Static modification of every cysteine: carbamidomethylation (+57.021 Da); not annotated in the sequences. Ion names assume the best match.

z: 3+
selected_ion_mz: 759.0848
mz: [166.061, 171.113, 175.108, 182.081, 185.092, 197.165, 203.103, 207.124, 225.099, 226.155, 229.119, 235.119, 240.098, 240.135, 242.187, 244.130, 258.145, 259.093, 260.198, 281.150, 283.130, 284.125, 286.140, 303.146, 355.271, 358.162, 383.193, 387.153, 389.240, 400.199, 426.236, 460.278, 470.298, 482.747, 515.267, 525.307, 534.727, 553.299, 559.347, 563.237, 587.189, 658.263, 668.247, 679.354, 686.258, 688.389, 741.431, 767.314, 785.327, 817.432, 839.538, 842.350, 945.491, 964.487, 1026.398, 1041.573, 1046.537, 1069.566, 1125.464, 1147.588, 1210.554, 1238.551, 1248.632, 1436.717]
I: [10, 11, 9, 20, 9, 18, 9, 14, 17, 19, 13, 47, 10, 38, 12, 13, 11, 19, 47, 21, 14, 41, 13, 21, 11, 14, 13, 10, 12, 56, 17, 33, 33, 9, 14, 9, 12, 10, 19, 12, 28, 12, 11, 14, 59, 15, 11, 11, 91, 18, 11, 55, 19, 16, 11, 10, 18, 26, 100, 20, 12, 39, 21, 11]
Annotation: 260.198 y2, 470.298 b4, 460.278 y4, 1248.632 y11, 1147.588 y10, 945.491 y8, 559.347 y5, 817.432 y7, 1046.537 y9, 688.389 y6, 358.162 internal EEV, 242.187 b2, 389.240 y3, 839.538 b7, 355.271 b3, 1436.717 y13, 387.153 internal QEE
Sequences that fit:
  KLLDKIQSTTTTQEEVAEKL - 99%
Theoretical neutral mass: 2274.2319 Da | Intensity explained: 23% | Cleavages seen: 14 of 19 | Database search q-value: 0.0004 | From protein: WD_REPEATS_REGION domain-containing protein (CELE_T02H6.1, A9D0C6) | Position in protein: 88-107 | Observed mass: 2274.233 Da

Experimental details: Organism: Caenorhabditis elegans. The sample: strain: syp-4::ha(ie29); gfp::cosa-1(meIs8); genotype: HA-tagged SYP-4, GFP-tagged COSA-1; material: meiotic nuclei from germline; time: young adult (48 hours after L1); medium: peptone-enriched nematode growth medium with E. coli OP50; treatment: bait: anti-HA antibody (SYP-4::HA); extract: anti-HA immunoprecipitation, in-gel digestion. The proteins underwent chymotrypsin digestion.